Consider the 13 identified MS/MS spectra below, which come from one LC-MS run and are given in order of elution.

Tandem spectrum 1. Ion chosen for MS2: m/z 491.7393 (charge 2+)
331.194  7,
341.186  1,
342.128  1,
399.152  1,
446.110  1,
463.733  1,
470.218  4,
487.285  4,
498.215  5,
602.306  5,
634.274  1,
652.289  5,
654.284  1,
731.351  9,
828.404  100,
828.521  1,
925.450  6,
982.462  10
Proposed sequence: GPPEDGVPSK 99%
Modified residues: none | Precursor error: -12.9 ppm | Protein match: RRM domain-containing protein (PDIGIT_LOCUS10049, A0A9W4UMH0) | Residues the ladder does not order: G6-V7, P8-K10
Interpreted peaks: 331.194 (y3); 342.128 (int PED); 487.285 (y5); 498.215 (int PEDGV); 602.306 (y6); 634.274 (b7-H2O); 652.289 (b7); 731.351 (y7); 828.404 (y8); 925.450 (y9)

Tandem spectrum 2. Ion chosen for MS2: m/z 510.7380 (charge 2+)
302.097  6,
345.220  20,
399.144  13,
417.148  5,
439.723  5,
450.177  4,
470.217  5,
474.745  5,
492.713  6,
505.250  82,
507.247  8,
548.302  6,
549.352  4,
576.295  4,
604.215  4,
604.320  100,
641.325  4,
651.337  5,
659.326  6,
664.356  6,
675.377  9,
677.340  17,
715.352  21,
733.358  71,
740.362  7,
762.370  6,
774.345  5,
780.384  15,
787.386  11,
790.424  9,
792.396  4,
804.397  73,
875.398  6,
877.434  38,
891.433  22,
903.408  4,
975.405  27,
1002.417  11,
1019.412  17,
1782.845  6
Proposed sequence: ESAEVC[Carbamidomethyl]AVR 99%
Modified residues: carbamidomethylation on C6 | Precursor error: -9.0 ppm | Protein match: Nudix hydrolase domain-containing protein (PDIGIT_LOCUS10423, A0A9W4XX93) | Residues the ladder does not order: A7-R9
Interpreted peaks: 345.220 (y3); 399.144 (b4-H2O); 505.250 (y4); 604.320 (y5); 715.352 (y6-H2O); 733.358 (y6); 804.397 (y7); 891.433 (y8)

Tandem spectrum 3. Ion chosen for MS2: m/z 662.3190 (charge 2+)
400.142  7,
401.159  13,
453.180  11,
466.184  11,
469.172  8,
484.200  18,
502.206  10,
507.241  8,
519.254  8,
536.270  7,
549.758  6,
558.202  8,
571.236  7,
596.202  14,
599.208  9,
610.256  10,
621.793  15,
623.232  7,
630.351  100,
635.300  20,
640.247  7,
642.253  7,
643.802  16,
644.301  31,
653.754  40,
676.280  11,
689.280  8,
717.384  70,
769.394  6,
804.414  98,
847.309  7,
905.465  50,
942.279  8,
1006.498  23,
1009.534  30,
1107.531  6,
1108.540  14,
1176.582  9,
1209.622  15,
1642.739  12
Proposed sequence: ESTTTSSPASISR 90%
Modified residues: none | Precursor error: -6.0 ppm | Protein match: PXA domain-containing protein (PDIGIT_LOCUS8484, A0A9W4XKX5) | Residues the ladder does not order: E1-T3, P8-R13
Interpreted peaks: 401.159 (b4-H2O); 502.206 (b5-H2O); 630.351 (y6); 676.280 (b7-H2O); 717.384 (y7); 804.414 (y8); 905.465 (y9); 1006.498 (y10); 1176.582 (y12-H2O)

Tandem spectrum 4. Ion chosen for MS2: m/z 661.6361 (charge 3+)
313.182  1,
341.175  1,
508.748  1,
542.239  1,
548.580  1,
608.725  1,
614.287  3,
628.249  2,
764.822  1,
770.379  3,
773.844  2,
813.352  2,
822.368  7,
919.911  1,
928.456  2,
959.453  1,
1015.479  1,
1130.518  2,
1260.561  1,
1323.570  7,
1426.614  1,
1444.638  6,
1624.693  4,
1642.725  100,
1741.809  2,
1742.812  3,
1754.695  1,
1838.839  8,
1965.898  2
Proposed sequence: GSPVPTDAQDSSATAHQASR 90%
Modified residues: none | Precursor error: -11.3 ppm | Protein match: Uncharacterized protein (PDIGIT_LOCUS8735, A0A9W4UGP6) | Residues the ladder does not order: G1-S2, P5-T6, D7-Q9, S12-A13, T14-R20
Interpreted peaks: 313.182 (a4); 341.175 (b4); 628.249 (int PTDAQD); 764.822 (y15-NH3(2+)); 770.379 (y7); 813.352 (y16-NH3(2+)); 919.911 (y18(2+)); 928.456 (y9); 1015.479 (y10); 1130.518 (y11); 1426.614 (y14-H2O); 1444.638 (y14); 1624.693 (y16-H2O); 1642.725 (y16); 1741.809 (y17); 1742.812 (y17 isotope); 1838.839 (y18)

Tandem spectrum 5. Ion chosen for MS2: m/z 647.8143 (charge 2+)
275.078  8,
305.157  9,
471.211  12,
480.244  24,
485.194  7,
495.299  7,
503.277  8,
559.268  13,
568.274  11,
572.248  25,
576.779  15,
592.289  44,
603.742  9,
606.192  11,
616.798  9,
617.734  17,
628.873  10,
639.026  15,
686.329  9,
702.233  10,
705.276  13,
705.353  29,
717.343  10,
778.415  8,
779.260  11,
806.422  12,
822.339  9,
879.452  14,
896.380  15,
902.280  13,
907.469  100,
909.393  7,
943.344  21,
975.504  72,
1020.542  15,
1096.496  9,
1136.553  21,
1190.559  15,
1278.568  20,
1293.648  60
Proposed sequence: NC[Carbamidomethyl]LTTIGTC[Carbamidomethyl]VR 90%
Modified residues: carbamidomethylation on C2 and carbamidomethylation on C9 | Precursor error: -2.2 ppm | Protein match: Uncharacterized protein (PDIGIT_LOCUS3217, A0A9W4U7C4) | Residues the ladder does not order: N1-C2, T5-I6, G7-R11
Interpreted peaks: 275.078 (b2); 572.248 (b5-H2O); 592.289 (y5); 806.422 (y7); 907.469 (y8)

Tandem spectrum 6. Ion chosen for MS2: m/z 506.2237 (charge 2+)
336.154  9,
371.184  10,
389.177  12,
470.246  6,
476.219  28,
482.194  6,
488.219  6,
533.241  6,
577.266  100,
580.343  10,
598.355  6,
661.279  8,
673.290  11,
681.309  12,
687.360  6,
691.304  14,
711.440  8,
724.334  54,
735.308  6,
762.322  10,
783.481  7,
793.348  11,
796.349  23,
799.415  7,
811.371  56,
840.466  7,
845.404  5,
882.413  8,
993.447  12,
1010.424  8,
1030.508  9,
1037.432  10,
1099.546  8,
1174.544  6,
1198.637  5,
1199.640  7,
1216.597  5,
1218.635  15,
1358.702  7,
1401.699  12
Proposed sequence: EASFTWDR 99%
Modified residues: none | Precursor error: -12.8 ppm | Protein match: Multidrug resistance-associated protein 1 (PDIGIT_LOCUS6457, A0A9W4UDL6) | Residues the ladder does not order: W6-R8
Interpreted peaks: 336.154 (int SFT); 476.219 (y3); 577.266 (y4); 724.334 (y5); 793.348 (y6-H2O); 811.371 (y6); 882.413 (y7)

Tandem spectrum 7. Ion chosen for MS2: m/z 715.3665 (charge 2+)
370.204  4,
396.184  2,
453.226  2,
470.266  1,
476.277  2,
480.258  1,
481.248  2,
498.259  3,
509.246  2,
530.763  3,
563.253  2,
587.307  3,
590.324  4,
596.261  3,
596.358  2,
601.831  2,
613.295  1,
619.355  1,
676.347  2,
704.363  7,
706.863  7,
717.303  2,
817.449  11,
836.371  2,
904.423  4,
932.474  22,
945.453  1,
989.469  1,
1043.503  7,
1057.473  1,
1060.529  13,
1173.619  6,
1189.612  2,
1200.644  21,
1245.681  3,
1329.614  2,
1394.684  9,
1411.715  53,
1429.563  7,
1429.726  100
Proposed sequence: QGALQDLNNSITR 99%
Modified residues: none | Precursor error: -9.5 ppm | Protein match: SAC domain-containing protein (PDIGIT_LOCUS9223, A0A9W4UJP4) | Residues the ladder does not order: Q1-A3, S10-R13
Interpreted peaks: 370.204 (b4); 470.266 (a5); 476.277 (y4); 480.258 (b5-H2O); 481.248 (b5-NH3); 498.259 (b5); 530.763 (y9(2+)); 587.307 (y10(2+)); 590.324 (y5); 596.261 (b6-NH3); 613.295 (b6); 704.363 (y6); 706.863 (p-NH3(2+)); 817.449 (y7); 932.474 (y8); 1043.503 (y9-NH3); 1060.529 (y9); 1173.619 (y10); 1429.726 (p)

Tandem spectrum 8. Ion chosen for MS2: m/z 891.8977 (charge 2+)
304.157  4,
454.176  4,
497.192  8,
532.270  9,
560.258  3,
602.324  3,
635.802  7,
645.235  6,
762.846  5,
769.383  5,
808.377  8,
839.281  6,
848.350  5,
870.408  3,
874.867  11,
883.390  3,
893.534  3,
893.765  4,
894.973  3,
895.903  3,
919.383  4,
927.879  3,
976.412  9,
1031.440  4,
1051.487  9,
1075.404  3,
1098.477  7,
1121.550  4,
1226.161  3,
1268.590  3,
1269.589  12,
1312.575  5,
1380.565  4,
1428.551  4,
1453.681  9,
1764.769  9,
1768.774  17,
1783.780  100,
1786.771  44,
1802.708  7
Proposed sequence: EEANAFANQFEEVER 90%
Modified residues: none | Precursor error: -2.7 ppm | Protein match: Uncharacterized protein (PDIGIT_LOCUS10503, A0A9W4UM47) | Residues the ladder does not order: N4-A5, F6-Q9, F10-E11, E14-R15
Interpreted peaks: 304.157 (y2); 497.192 (b5-H2O); 532.270 (y4); 762.846 (y13(2+)); 808.377 (y6); 883.390 (p-NH3(2+)); 1268.590 (y10); 1380.565 (b12); 1453.681 (y12)

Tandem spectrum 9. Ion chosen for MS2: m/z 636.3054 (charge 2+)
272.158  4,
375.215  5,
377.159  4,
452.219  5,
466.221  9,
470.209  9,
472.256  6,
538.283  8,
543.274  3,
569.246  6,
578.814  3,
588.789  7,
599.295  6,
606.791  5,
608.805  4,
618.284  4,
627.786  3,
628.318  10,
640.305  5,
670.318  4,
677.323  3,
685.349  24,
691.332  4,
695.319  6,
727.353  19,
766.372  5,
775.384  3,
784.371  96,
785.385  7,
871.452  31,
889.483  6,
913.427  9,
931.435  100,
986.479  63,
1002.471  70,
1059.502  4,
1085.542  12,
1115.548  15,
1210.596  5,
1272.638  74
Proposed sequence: GEVDSVFYDLK 99%
Modified residues: none | Precursor error: -9.3 ppm | Protein match: Cytochrome P450 (PDIGIT_LOCUS15184, A0A9W4UX45) | Residues the ladder does not order: G1-E2, S5-V6, Y8-K11
Interpreted peaks: 538.283 (y4); 543.274 (y9(2+)); 569.246 (b6-H2O); 627.786 (p-NH3(2+)); 685.349 (y5); 871.452 (y7); 986.479 (y8); 1085.542 (y9)

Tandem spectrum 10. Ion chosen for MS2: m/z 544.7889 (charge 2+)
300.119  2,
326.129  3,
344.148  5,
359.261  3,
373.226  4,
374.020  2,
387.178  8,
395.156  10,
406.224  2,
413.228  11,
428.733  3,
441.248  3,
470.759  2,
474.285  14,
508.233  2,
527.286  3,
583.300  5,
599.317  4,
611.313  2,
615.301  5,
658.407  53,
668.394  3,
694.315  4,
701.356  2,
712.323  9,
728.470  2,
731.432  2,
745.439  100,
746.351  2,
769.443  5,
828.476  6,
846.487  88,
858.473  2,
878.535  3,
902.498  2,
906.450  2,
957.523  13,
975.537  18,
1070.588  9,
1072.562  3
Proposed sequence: [Acetyl]-AETSLADIVK 99%
Modified residues: acetylation on the N-terminus | Precursor error: -11.8 ppm | Protein match: RRM domain-containing protein (PDIGIT_LOCUS13754, A0A9W4USC3) | Residues the ladder does not order: L5-A6, I8-K10
Interpreted peaks: 326.129 (b3-H2O); 344.148 (b3); 359.261 (y3); 373.226 (y7(2+)); 474.285 (y4); 615.301 (b6); 658.407 (y6); 712.323 (b7-H2O); 745.439 (y7); 828.476 (y8-H2O); 846.487 (y8); 957.523 (y9-H2O); 975.537 (y9)

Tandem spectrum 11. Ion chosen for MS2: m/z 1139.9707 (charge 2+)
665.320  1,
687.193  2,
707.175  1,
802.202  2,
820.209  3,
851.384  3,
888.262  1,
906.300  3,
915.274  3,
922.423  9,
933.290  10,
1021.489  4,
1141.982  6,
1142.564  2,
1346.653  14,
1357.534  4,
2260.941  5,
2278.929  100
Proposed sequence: DDEDDDDIPDLVAGENFEQK 90%
Modified residues: none | Precursor error: -5.6 ppm | Protein match: Nascent polypeptide-associated complex subunit beta (PDIGIT_LOCUS12400, A0A9W4UM73) | Residues the ladder does not order: D1-D7, P9-L11, G14-E15, N16-K20
Interpreted peaks: 665.320 (y5); 802.202 (b7-H2O); 820.209 (b7); 851.384 (y7); 915.274 (b8-H2O); 922.423 (y8); 933.290 (b8); 1021.489 (y9); 1346.653 (y12); 2278.929 (p)

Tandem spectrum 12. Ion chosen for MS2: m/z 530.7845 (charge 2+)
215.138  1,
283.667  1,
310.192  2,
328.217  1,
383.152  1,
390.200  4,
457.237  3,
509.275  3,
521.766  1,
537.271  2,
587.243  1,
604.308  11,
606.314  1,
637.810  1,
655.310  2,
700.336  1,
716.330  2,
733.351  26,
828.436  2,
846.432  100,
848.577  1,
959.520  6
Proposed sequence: TLLEFFYK 99%
Modified residues: none | Precursor error: -9.1 ppm | Protein match: peptide-methionine (S)-S-oxide reductase (PDIGIT_LOCUS7755, A0A9W4UEV1) | Residues the ladder does not order: F6-K8
Interpreted peaks: 215.138 (b2); 328.217 (b3); 390.200 (int LEF); 457.237 (y3); 587.243 (int EFFY); 604.308 (y4); 716.330 (y5-NH3); 733.351 (y5); 828.436 (y6-H2O); 846.432 (y6); 959.520 (y7)

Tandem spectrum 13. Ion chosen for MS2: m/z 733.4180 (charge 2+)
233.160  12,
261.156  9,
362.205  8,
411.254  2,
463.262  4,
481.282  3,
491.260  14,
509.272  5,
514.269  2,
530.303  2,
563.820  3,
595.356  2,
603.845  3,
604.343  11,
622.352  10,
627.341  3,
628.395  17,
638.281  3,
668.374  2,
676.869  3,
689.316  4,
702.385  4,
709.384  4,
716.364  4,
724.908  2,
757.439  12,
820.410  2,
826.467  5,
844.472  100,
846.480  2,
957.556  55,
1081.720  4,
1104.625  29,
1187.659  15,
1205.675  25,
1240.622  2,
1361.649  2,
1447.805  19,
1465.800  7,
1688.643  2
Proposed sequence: LFTFISESPIIAK 99%
Modified residues: none | Precursor error: -0.9 ppm | Protein match: Endoplasmic reticulum transmembrane protein (PDIGIT_LOCUS12859, A0A9W4XVQ4) | Residues the ladder does not order: S8-K13
Interpreted peaks: 233.160 (a2); 261.156 (b2); 362.205 (b3); 411.254 (int SPII); 491.260 (b4-H2O); 509.272 (b4); 604.343 (b5-H2O); 622.352 (b5); 628.395 (y6); 676.869 (y12(2+)); 709.384 (b6); 724.908 (p-NH3(2+)); 757.439 (y7); 820.410 (b7-H2O); 826.467 (y8-H2O); 844.472 (y8); 957.556 (y9); 1104.625 (y10); 1187.659 (y11-H2O); 1205.675 (y11)

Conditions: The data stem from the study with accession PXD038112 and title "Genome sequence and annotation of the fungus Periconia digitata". The sample analysed here came from Periconia digitata. Sample details: strain: Y3 (CNCM I-4278); material: mycelium. Digestion protease: trypsin. The peptides were measured on timsTOF Pro.